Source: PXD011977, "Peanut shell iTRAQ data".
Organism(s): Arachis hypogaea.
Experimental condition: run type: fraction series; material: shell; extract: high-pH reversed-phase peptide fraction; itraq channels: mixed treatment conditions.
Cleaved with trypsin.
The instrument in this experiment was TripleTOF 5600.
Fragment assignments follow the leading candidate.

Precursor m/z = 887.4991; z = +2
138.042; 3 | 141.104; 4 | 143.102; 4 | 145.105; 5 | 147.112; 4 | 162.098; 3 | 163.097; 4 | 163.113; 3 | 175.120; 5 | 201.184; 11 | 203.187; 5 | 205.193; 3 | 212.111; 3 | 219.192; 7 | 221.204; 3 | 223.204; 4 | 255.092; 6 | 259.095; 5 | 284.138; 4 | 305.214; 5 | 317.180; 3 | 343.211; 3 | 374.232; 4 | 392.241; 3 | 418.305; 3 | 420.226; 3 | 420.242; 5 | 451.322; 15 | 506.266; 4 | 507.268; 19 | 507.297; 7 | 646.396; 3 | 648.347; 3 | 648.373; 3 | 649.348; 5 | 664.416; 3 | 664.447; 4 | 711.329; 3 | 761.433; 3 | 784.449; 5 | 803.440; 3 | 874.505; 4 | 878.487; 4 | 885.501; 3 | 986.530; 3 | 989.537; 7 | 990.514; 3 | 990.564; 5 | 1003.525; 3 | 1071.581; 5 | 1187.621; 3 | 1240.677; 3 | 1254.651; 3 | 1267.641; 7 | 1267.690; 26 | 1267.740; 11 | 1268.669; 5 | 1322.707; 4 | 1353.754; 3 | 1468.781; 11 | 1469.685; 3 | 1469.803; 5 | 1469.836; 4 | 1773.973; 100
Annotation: {"y1": 175.120, "y3": 343.211, "y8": 885.501, "y9": 1071.581, "y11": 1267.690, "b1": 392.241, "b2": 507.268, "precursor-H2O++": 878.487, "precursor": 1773.973, "intact tag": 305.214}
Candidate: (itraq8)-SDPVWVMNVVPAR
Match probability: 85%
Runners-up: (itraq8)-DLDLIDGFEK(itraq8) isolated at M+1 (prob. 5%)
Chemical formula: C73[13C]7H128N21[15N]O21S; Calculated monoisotopic mass: 1772.9550 Da; Precursor mass error: +16.1 ppm; Backbone bonds with an ion: 6 of 12; Residues whose order the peaks leave open: P3-V4, V6-V10, P11-A12